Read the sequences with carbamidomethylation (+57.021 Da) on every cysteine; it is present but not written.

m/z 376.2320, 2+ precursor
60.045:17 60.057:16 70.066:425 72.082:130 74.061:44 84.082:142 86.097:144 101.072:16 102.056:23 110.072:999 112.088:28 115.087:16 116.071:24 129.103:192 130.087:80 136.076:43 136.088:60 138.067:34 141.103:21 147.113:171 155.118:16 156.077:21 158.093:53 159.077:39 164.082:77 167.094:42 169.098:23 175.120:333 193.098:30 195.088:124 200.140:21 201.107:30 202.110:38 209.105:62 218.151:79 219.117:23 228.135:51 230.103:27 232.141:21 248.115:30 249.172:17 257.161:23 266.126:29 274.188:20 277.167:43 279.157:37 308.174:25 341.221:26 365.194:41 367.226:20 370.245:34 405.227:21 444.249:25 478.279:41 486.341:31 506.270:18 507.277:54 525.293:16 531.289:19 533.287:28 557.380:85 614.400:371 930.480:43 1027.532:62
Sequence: HGAVLVR
Reliability: near certain, 99%
Elemental formula: C33H58N12O8 | Precursor error: -0.8 ppm | Matched intensity: 54% | Bonds covered: 6 of 6 | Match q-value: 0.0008 | Species: Streptomyces rimosus | Precursor neutral mass: 750.449 Da
Peak annotations:
175.12  y1
274.19  y2
486.34  y4
557.38  y5
614.40  y6
195.09  b2
266.13  b3
365.19  b4
478.28  b5
158.09  y1-NH3
257.16  y2-NH3
370.25  y3-NH3
248.12  b3-H2O
167.09  a2
367.23  prec-H2O 2+
228.14  int GAV
341.22  int GAVL
72.08  Imm-V
86.10  Imm-L/I
110.07  Imm-H
112.09  Imm-R-NH3

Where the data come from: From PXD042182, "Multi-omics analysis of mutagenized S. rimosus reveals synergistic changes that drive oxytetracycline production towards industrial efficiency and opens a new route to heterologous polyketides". Material from Streptomyces rimosus subsp. rimosus was analysed. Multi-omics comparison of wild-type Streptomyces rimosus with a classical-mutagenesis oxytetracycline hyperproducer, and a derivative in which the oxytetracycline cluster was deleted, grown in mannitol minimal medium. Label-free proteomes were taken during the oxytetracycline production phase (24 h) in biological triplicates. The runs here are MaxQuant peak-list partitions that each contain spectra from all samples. Conditions of this sample: material: cells. Digest: trypsin. Measured on Q Exactive HF. Processing: isotope clusters collapsed and converted to charge 1; other peaks left as measured.